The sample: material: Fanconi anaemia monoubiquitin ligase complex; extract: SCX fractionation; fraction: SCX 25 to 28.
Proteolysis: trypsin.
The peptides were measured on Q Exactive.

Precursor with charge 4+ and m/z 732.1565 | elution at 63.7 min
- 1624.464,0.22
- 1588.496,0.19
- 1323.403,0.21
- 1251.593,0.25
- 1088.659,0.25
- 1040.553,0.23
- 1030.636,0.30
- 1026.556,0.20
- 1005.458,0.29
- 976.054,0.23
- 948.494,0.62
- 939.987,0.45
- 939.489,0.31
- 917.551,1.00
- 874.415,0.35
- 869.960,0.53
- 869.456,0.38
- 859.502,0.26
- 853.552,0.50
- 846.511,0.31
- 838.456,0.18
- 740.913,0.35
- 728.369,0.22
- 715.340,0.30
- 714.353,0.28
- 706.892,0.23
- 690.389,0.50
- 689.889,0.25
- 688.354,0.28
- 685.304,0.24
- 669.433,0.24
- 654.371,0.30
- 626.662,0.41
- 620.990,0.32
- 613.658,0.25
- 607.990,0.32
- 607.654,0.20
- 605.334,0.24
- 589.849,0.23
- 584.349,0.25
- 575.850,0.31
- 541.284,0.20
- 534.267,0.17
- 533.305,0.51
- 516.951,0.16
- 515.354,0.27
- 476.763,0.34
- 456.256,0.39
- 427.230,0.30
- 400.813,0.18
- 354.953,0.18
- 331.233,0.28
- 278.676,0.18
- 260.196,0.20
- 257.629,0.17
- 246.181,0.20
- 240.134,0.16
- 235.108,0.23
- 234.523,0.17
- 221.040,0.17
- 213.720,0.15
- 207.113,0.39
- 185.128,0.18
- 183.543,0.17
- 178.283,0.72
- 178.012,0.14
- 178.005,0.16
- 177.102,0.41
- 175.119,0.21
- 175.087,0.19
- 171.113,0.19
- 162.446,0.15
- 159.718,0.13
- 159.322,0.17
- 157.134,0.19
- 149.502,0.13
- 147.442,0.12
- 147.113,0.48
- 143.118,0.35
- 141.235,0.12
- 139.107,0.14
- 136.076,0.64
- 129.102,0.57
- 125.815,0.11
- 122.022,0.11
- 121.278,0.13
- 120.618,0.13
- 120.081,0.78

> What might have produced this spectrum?
RGEIKPGDVLIEATSGNTGIALAM[+15.9949]IAALK
Certainty: 0.99

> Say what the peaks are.
y(1)-18 129.10, y(1) 147.11, y(2) 260.20, y(3) 331.23, b(8)^2 427.23, b(4) 456.26, b(9)^2 476.76, y(5) 515.35, b(10)^2 533.31, b(5) 584.35, b(11)^2 589.85, b(18)^3 613.66, b(12)^2 654.37, y(7)-64 669.43, b(13)^2 689.89, y(8) 846.51, y(9)-64 853.55, b(17)^2 869.46, b(17)^2 M+1 869.96, y(9) 917.55, b(19)-18^2 939.49, b(19)-17^2 939.99, b(19)^2 948.49, y(10) 1030.64, b(21)^2 1040.55

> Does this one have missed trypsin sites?
It contains 1, located after R1.

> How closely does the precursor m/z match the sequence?
The m/z calculates to 732.1574, so the error is -1.2 ppm.

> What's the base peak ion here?
m/z 917.551 is y(9): the last 9 residues (ALAMIAALK), charge 1+.